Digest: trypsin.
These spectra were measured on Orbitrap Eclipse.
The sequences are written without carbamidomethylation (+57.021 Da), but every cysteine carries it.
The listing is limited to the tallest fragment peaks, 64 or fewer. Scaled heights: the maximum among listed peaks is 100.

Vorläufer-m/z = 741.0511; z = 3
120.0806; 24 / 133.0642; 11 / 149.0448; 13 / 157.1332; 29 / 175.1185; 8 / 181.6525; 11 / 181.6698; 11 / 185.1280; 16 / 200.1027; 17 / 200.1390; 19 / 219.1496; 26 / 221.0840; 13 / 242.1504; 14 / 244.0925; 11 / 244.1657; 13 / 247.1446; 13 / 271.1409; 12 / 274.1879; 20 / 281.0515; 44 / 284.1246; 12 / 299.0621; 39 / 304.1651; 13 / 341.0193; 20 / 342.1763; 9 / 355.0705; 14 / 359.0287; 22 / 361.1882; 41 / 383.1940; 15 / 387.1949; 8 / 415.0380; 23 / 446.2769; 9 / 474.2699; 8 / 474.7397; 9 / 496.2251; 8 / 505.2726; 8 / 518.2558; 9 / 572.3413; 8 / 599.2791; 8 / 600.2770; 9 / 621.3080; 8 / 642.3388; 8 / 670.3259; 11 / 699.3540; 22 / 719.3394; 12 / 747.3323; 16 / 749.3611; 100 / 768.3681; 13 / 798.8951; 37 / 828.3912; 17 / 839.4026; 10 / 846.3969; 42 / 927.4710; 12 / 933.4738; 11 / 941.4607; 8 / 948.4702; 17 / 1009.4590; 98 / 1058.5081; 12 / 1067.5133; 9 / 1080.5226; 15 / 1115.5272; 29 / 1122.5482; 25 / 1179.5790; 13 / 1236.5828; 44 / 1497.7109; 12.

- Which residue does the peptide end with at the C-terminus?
  The residue is arginine (R).

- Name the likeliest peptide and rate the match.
  AIAQAAVVPADVGMVEGHGTATR (99%)

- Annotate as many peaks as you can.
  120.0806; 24 [?] / 133.0642; 11 [?] / 149.0448; 13 [?] / 157.1332; 29 [a2] / 175.1185; 8 [y1] / 181.6525; 11 [?] / 181.6698; 11 [?] / 185.1280; 16 [b2] / 200.1027; 17 [?] / 200.1390; 19 [?] / 219.1496; 26 [?] / 221.0840; 13 [?] / 242.1504; 14 [internal-AAV] / 244.0925; 11 [?] / 244.1657; 13 [?] / 247.1446; 13 [?] / 271.1409; 12 [internal-AQA] / 274.1879; 20 [?] / 281.0515; 44 [?] / 284.1246; 12 [internal-PAD] / 299.0621; 39 [?] / 304.1651; 13 [?] / 341.0193; 20 [?] / 342.1763; 9 [internal-AQAA] / 355.0705; 14 [?] / 359.0287; 22 [?] / 361.1882; 41 [?] / 383.1940; 15 [internal-VPAD] / 387.1949; 8 [?] / 415.0380; 23 [?] / 446.2769; 9 [?] / 474.2699; 8 [?] / 474.7397; 9 [?] / 496.2251; 8 [?] / 505.2726; 8 [y5] / 518.2558; 9 [?] / 572.3413; 8 [?] / 599.2791; 8 [?] / 600.2770; 9 [?] / 621.3080; 8 [?] / 642.3388; 8 [y6] / 670.3259; 11 [?] / 699.3540; 22 [y7] / 719.3394; 12 [?] / 747.3323; 16 [?] / 749.3611; 100 [y15²⁺] / 768.3681; 13 [?] / 798.8951; 37 [y16²⁺] / 828.3912; 17 [y8] / 839.4026; 10 [?] / 846.3969; 42 [?] / 927.4710; 12 [y9] / 933.4738; 11 [?] / 941.4607; 8 [?] / 948.4702; 17 [?] / 1009.4590; 98 [?] / 1058.5081; 12 [y10] / 1067.5133; 9 [?] / 1080.5226; 15 [?] / 1115.5272; 29 [y11] / 1122.5482; 25 [?] / 1179.5790; 13 [?] / 1236.5828; 44 [?] / 1497.7109; 12 [y15].